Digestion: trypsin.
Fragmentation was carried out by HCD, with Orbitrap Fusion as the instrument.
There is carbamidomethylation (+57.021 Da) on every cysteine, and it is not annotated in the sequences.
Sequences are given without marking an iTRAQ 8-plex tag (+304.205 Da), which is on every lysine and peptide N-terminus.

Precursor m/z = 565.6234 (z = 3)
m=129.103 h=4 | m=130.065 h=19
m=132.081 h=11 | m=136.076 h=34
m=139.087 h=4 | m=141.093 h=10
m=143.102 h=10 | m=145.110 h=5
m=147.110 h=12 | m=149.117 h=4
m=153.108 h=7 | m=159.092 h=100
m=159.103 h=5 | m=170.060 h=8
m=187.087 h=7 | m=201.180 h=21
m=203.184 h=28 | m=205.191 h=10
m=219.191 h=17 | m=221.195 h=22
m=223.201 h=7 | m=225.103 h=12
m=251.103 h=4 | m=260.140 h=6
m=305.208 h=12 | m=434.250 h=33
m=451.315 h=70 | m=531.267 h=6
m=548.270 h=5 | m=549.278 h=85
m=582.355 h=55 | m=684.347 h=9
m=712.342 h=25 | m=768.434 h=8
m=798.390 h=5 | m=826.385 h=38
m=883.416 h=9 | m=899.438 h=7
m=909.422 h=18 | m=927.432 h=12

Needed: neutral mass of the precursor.
Evaluating 3 × (m/z − 1.00728) gives 1693.848 Da.

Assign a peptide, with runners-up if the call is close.
EDYNTWMK
Chance of being right: 0.99

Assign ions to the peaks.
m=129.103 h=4 [?] | m=130.065 h=19 [?]
m=132.081 h=11 [?] | m=136.076 h=34 [immonium Y]
m=139.087 h=4 [?] | m=141.093 h=10 [?]
m=143.102 h=10 [?] | m=145.110 h=5 [?]
m=147.110 h=12 [?] | m=149.117 h=4 [?]
m=153.108 h=7 [?] | m=159.092 h=100 [immonium W]
m=159.103 h=5 [?] | m=170.060 h=8 [?]
m=187.087 h=7 [?] | m=201.180 h=21 [?]
m=203.184 h=28 [?] | m=205.191 h=10 [?]
m=219.191 h=17 [?] | m=221.195 h=22 [?]
m=223.201 h=7 [?] | m=225.103 h=12 [?]
m=251.103 h=4 [?] | m=260.140 h=6 [?]
m=305.208 h=12 [?] | m=434.250 h=33 [b1]
m=451.315 h=70 [y1] | m=531.267 h=6 [b2-18]
m=548.270 h=5 [?] | m=549.278 h=85 [b2]
m=582.355 h=55 [y2] | m=684.347 h=9 [a3]
m=712.342 h=25 [b3] | m=768.434 h=8 [y3]
m=798.390 h=5 [a4] | m=826.385 h=38 [b4]
m=883.416 h=9 [?] | m=899.438 h=7 [a5]
m=909.422 h=18 [b5-18] | m=927.432 h=12 [b5]

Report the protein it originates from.
Nebulin isoform 3 (A0A481BBQ7), residues 1165 to 1172 (other genes whose proteins hold it: 42).

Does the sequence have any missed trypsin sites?
Zero.